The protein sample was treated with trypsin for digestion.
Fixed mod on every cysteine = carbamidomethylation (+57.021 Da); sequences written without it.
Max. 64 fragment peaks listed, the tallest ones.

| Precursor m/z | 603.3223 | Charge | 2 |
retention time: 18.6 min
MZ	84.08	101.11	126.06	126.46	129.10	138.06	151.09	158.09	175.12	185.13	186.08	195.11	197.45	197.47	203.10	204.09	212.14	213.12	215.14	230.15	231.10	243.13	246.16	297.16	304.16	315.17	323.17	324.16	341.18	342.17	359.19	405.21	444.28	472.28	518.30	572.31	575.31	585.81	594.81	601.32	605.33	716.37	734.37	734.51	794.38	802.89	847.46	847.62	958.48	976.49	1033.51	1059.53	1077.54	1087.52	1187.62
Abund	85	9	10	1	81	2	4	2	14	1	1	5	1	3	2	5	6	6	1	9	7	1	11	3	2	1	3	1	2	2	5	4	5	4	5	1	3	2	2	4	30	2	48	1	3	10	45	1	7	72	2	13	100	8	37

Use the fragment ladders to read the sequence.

Given a precursor m/z of 603.3223 and a charge of 2+, the neutral mass equals 1204.630 Da.

y ladder as read from the C-terminus, with water plus a proton (19.018) as the base:
y1 175.12: +156.10 = R
y2 304.16: +129.04 = E
y3 405.21: +101.05 = T
y4 518.30: +113.09 = L/I
y5 605.33: +87.03 = S
y6 734.37: +129.04 = E
y7 847.46: +113.09 = L/I
y8 976.49: +129.03 = E
y9 1077.54: +101.05 = T
What remains between the final y ion and the whole peptide (MH+)? 128.10 = K

Reading from the N-terminal end, the b series starts at a proton (1.007):
b2 230.15: +229.14 = a gap that could be K + T
b3 359.19: +129.04 = E
b4 472.28: +113.09 = L/I
b5 601.32: +129.04 = E

The spectrum is assigned to KTEIESLTER, calculated mass 1204.630 Da. Telling L from I takes more than these masses.

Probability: 99%
What each peak is: {"immonium K-NH3": 84.08, "a1+": 101.11, "y1-NH3+": 158.09, "y1+": 175.12, "int(TE-CO)": 203.10, "b2-H2O+": 212.14, "b2-NH3+": 213.12, "int(LT)": 215.14, "b2+": 230.15, "int(TE)": 231.10, "int(EI)": 243.13, "y2+": 304.16, "b3-H2O+": 341.18, "b3-NH3+": 342.17, "b3+": 359.19, "y3+": 405.21, "a4+": 444.28, "b4+": 472.28, "y4+": 518.30, "precursor-NH3++": 594.81, "b5+": 601.32, "y5+": 605.33, "y6+": 734.37, "y7+": 847.46, "y8-H2O+": 958.48, "y8+": 976.49, "y9-H2O+": 1059.53, "y9+": 1077.54}